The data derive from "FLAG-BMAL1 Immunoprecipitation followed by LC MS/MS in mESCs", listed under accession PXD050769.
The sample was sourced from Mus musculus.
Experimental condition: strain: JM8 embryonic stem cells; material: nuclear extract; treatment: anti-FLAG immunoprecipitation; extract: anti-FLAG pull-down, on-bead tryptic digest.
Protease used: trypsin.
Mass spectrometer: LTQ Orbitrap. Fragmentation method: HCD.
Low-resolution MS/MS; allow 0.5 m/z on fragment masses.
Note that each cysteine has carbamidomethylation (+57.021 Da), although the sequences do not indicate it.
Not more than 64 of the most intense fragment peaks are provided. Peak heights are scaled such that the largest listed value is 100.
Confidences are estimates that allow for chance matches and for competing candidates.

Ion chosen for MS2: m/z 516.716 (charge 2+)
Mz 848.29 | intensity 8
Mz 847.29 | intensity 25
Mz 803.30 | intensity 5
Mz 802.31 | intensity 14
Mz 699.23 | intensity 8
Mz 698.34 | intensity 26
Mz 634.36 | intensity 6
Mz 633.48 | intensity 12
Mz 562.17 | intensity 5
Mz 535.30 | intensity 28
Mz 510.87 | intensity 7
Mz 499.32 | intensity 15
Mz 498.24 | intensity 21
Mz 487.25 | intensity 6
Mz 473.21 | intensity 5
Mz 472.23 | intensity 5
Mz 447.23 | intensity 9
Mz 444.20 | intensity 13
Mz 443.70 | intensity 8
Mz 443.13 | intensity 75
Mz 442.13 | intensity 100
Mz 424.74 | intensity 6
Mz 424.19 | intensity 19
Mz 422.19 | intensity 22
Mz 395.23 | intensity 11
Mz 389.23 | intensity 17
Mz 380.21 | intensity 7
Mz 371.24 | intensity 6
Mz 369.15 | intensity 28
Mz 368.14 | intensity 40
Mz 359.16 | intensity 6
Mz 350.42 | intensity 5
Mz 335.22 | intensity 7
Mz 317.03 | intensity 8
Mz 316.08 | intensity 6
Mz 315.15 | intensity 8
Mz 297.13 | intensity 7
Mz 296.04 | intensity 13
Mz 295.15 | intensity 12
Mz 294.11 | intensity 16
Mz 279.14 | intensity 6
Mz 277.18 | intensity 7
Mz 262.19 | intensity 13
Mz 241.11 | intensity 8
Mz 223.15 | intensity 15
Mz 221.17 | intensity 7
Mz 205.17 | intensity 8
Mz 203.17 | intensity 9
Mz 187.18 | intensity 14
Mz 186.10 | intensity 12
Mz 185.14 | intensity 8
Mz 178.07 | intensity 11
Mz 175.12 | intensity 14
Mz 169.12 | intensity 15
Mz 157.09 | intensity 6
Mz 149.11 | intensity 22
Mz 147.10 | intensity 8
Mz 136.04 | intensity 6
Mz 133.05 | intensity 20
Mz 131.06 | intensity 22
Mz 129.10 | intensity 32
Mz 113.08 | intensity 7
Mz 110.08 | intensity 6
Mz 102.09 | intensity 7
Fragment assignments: 422.19 is y3, 535.30 is y4, 473.21 is y7++, 498.24 is b4, 157.09 is b2-H2O, 317.03 is b3-H2O, 147.10 is a2, 175.12 is b2 or y1, 698.34 is y5 or b6, 136.04 is imm. Y
Best hit: SSCYISCR 0.90
Mods: only the fixed ones | Formula: C40H65N13O15S2 | Monoisotopic mass: 1031.4165 Da | Explained intensity: 15% | Bonds covered: 3 of 7 | Source protein: Probable helicase senataxin (Setx, A2AKX3) | Location: 1244-1251 | Measured neutral mass: 1031.417 Da